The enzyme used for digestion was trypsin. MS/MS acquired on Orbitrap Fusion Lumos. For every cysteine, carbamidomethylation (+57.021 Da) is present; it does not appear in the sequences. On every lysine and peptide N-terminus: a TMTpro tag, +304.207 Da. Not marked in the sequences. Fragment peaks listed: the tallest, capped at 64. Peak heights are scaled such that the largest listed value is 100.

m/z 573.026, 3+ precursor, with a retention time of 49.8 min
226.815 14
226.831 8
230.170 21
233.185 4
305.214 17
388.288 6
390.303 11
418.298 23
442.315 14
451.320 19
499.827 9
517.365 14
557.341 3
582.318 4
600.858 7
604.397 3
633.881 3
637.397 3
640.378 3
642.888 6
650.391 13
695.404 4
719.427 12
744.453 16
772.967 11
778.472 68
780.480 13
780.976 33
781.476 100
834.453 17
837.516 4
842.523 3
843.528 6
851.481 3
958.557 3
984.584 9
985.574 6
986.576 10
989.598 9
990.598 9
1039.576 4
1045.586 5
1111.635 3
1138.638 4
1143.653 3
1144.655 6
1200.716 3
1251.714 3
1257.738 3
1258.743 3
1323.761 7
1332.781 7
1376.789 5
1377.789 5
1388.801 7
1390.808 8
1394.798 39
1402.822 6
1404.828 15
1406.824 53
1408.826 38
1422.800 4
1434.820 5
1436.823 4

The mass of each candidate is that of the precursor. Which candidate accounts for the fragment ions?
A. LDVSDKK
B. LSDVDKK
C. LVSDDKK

It is C, LVSDDKK. Totals of matched b and y ions: 8 for A, 8 for B and 13 for C.

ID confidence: 0.99
Ion assignments:
mz,ion
305.214,whole tag
390.303,a_1
418.298,b_1
442.315,y_2++
451.320,y_1
499.827,y_3++
517.365,b_2
557.341,y_4++
600.858,y_5++
604.397,b_3
633.881,b_6++
650.391,y_6++
719.427,b_4
834.453,b_5
1200.716,y_5